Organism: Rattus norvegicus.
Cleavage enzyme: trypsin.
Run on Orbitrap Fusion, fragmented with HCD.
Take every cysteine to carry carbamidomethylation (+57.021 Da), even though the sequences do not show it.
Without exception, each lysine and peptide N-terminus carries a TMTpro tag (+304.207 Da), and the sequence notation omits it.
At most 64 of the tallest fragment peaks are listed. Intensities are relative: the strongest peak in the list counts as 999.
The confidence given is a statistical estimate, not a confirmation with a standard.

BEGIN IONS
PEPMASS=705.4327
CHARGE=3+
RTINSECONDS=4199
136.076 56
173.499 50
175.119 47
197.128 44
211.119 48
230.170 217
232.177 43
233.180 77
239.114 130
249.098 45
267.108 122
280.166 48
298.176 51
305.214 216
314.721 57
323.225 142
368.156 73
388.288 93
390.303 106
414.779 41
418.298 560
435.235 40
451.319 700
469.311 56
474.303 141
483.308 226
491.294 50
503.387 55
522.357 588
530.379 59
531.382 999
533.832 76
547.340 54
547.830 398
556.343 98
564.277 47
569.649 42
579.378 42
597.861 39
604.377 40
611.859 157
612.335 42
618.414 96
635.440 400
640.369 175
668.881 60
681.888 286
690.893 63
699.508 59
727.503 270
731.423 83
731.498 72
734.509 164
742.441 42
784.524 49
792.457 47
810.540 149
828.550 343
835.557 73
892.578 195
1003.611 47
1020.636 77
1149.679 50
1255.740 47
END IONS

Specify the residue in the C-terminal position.
K, lysine.

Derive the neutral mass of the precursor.
In daltons, 2113.276, from (m/z − 1.00728) × 3.

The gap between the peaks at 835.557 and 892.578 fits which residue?
A difference of 57.021 is observed; it matches glycine (G), residue mass 57.021.

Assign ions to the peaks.
451.319 [y1 +K]; 522.357 [y2 +A]; 635.440 [y3 +L]; 734.509 [y4 +V]; 835.557 [y5 +T]; 892.578 [y6 +G]; 1020.636 [y7 +Q]; 1149.679 [y8 +E]; 792.457 [y12²⁺]; 418.298 [b1 +L]; 531.382 [b2 +I]; 727.503 [b4 +PV]; 828.550 [b5 +T]; 483.308 [b6²⁺ +H]; 547.830 [b7²⁺ +E]; 611.859 [b8²⁺ +Q]; 640.369 [b9²⁺ +G]; 690.893 [b10²⁺ +T]; 618.414 [y3-NH3]; 1003.611 [y7-NH3]; 810.540 [b5-H2O]; 474.303 [b6-H2O²⁺]; 681.888 [b10-H2O²⁺]; 731.423 [b11-H2O²⁺]; 390.303 [a1]; 503.387 [a2]; 699.508 [a4]; 197.128 [int(PV)]; 211.119 [int(TH-CO)]; 239.114 [int(TH)]; 249.098 [int(HE-H2O)]; 267.108 [int(HE)]; 280.166 [int(PVT-H2O)]; 298.176 [int(PVT)]; 368.156 [int(THE)]; 435.235 [int(PVTH)]; 564.277 [int(PVTHE)]; 305.214 [intact tag]

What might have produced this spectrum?
LIPVTHEQGTVLAK
Confidence in the match: near certain, 99%

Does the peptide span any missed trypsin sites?
None were missed.